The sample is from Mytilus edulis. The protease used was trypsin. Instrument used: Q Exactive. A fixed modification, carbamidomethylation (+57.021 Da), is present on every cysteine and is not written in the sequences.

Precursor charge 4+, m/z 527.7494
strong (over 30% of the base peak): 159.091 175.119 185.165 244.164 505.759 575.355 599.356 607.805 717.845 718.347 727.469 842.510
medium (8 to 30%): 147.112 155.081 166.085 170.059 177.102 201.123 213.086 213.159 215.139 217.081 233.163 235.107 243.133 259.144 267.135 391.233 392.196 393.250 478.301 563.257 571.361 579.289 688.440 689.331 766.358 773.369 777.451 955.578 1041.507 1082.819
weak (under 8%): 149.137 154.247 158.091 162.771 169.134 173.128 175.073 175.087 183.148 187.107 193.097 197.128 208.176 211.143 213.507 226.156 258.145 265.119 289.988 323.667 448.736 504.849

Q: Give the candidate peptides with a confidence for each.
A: WPDFQGYGFNLHAERDR - 99%

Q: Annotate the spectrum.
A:
y(1)-NH3 158.091
immonium W 159.091
y(1) 175.119
y(5) 2+ 323.667
y(6) 2+ 392.196
y(7) 2+ 448.736
y(8) 2+ 505.759
y(9) 2+ 579.289
y(10) 2+ 607.805
y(11) 2+ 689.331
y(12) 2+ 717.845
y(12) 2+ iso1 718.347
y(6)-NH3 766.358
y(13)-NH3 2+ 773.369

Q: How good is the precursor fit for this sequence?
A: A theoretical m/z of 527.7488 puts the error at +1.2 ppm.

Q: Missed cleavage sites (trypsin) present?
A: 1; cleavage was missed after R15.